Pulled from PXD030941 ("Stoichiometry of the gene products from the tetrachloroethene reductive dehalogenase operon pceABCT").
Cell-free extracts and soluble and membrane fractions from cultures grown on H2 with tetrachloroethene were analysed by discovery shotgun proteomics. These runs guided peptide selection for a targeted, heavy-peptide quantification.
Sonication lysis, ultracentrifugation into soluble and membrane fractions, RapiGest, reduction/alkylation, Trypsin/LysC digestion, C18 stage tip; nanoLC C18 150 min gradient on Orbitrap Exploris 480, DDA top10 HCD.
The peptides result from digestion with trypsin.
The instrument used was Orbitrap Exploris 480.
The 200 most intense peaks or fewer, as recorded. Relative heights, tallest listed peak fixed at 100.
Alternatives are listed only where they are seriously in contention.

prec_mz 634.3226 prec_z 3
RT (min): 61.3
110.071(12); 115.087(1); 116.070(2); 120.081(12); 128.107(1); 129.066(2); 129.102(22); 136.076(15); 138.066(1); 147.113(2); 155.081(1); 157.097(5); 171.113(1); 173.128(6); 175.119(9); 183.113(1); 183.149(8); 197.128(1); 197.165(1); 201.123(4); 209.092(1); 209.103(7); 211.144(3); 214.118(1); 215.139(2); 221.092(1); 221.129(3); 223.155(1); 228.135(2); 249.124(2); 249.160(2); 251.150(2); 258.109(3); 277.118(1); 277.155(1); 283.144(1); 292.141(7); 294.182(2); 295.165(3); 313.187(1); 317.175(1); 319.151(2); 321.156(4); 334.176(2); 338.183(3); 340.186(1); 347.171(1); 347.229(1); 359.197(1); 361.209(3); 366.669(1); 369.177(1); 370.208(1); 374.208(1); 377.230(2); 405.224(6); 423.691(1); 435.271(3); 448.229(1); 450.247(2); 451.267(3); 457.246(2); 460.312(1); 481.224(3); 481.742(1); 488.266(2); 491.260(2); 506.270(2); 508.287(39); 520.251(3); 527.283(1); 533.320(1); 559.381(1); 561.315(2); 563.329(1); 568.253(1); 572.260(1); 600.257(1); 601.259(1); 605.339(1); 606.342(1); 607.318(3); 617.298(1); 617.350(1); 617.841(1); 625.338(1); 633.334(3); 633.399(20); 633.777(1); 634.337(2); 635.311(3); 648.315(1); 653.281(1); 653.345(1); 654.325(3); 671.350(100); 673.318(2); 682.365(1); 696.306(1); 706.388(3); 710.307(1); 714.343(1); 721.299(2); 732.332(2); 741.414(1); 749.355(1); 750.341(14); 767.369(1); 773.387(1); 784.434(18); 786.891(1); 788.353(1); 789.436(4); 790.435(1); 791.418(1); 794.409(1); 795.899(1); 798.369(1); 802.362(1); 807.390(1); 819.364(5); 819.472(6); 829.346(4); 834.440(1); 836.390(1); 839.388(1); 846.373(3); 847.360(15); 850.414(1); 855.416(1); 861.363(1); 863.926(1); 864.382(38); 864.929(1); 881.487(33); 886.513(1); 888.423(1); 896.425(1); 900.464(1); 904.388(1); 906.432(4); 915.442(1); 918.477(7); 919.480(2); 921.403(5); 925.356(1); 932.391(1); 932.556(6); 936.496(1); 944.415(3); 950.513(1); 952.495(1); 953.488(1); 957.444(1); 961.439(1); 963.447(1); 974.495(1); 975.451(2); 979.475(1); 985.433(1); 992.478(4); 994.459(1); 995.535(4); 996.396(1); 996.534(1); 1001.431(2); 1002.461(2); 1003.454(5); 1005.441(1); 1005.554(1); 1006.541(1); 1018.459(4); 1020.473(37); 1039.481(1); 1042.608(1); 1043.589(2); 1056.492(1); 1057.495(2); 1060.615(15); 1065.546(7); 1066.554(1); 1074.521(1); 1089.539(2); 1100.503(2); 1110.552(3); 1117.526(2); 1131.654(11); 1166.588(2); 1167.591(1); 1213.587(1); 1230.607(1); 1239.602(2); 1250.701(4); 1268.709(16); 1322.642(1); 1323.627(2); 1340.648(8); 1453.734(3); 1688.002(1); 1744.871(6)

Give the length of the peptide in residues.
Peptide length = 17 residues.

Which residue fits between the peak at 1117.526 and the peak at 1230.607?
The distance between the peaks is 113.081, which fits the residue mass of leucine or isoleucine (L/I), 113.084.

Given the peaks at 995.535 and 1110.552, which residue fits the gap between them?
The gap is 115.017, which matches aspartate (D), residue mass 115.027.

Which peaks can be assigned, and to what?
175.119 (y1); 338.183 (y2); 451.267 (y3); 508.287 (y4); 671.350 (y5); 784.434 (y6); 881.487 (y7); 995.535 (y8); 1110.552 (y9); 1239.602 (y10); 1340.648 (y11); 1453.734 (y12); 795.899 (y13 2+); 1744.871 (y15); 157.097 (b2); 448.229 (b5); 561.315 (b6); 906.432 (b9); 1020.473 (b10); 1117.526 (b11); 1230.607 (b12); 863.926 (b16 2+); 321.156 (y2-NH3); 491.260 (y4-NH3); 654.325 (y5-NH3); 1322.642 (y11-H2O); 1323.627 (y11-NH3); 786.891 (y13-H2O 2+); 773.387 (b8-H2O); 888.423 (b9-H2O); 1002.461 (b10-H2O); 1003.454 (b10-NH3); 1100.503 (b11-NH3); 1213.587 (b12-NH3); 855.416 (b16-NH3 2+); 129.102 (a2); 533.320 (a6); 992.478 (a10); 1089.539 (a11); 155.081 (internal PG); 171.113 (internal GL); 183.149 (internal PL-CO); 197.128 (internal VP); 211.144 (internal PL); 215.139 (internal LT); 221.092 (internal YG); 223.155 (internal HL-CO); 249.160 (internal LY-CO); 251.150 (internal HL); 277.155 (internal LY); 292.141 (internal PGH); 334.176 (internal LYG); 374.208 (internal PLY); 405.224 (internal PGHL); 506.270 (internal PGHLT); 635.311 (internal PGHLTE); 110.071 (Imm-H); 136.076 (Imm-Y); 996.534 (y8 M+1)

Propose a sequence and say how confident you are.
GVPGHLTEDNPLYGLYR (very high, 99%)
Apparently also in the isolation window: HAQILVGDFLR (2+, m/z 634.86): 209.103 (b2); 435.271 (y3); 450.247 (b4); 563.329 (b5); 607.318 (y5); 706.388 (y6); 819.472 (y7); 932.556 (y8); 1060.615 (y9); 1131.654 (y10)